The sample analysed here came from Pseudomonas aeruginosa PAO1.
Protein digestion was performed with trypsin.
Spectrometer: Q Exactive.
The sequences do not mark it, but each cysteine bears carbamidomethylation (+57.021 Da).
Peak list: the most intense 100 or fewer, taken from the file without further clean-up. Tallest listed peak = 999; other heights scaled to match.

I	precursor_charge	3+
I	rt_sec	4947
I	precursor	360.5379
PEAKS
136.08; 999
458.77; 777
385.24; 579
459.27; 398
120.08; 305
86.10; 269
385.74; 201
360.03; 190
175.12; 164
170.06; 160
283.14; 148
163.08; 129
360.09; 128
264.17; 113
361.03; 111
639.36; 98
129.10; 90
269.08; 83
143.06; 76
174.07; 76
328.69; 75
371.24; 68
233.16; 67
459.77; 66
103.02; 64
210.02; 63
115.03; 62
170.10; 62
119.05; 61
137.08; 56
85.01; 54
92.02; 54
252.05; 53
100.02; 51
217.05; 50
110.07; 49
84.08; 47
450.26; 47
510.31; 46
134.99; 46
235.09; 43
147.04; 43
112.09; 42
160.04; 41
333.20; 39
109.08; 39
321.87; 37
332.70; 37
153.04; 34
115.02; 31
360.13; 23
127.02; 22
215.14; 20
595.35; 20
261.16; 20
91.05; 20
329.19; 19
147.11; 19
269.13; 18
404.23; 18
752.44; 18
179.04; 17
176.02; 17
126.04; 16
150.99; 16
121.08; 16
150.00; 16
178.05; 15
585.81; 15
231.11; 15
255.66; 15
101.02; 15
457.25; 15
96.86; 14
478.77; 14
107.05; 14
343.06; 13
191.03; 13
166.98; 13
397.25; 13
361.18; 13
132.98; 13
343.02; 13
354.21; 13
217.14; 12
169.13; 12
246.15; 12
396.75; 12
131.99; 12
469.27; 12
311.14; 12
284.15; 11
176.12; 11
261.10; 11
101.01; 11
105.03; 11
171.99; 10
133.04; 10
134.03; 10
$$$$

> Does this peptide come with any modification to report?
No modification to report.

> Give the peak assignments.
* 86.10 = imm L/I
* 112.09 = imm R-NH3
* 120.08 = imm F
* 121.08 = imm F 13C
* 136.08 = imm Y
* 137.08 = imm Y 13C
* 175.12 = y1
* 176.12 = y1 13C
* 233.16 = int. FL-CO
* 255.66 = y4-NH3^2+
* 261.16 = int. FL
* 264.17 = y4^2+
* 283.14 = a2
* 284.15 = a2 13C
* 311.14 = b2
* 328.69 = y5^2+
* 329.19 = y5^2+ 13C
* 354.21 = y3-NH3
* 371.24 = y3
* 385.24 = y6^2+
* 385.74 = y6^2+ 13C
* 450.26 = y7-NH3^2+
* 458.77 = y7^2+
* 459.27 = y7^2+ 13C
* 459.77 = y7^2+ 13C2
* 510.31 = y4-NH3
* 639.36 = y5-NH3
* 752.44 = y6-NH3

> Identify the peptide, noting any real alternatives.
YFLERPVR
Match confidence: 99%

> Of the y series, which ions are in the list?
y1, y3, y4, y5, y6 and y7.

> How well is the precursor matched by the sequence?
The computed m/z is 360.5381; the error is therefore -0.5 ppm.

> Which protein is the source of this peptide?
PvdL (pvdL, Q9I157), residues 244 to 251.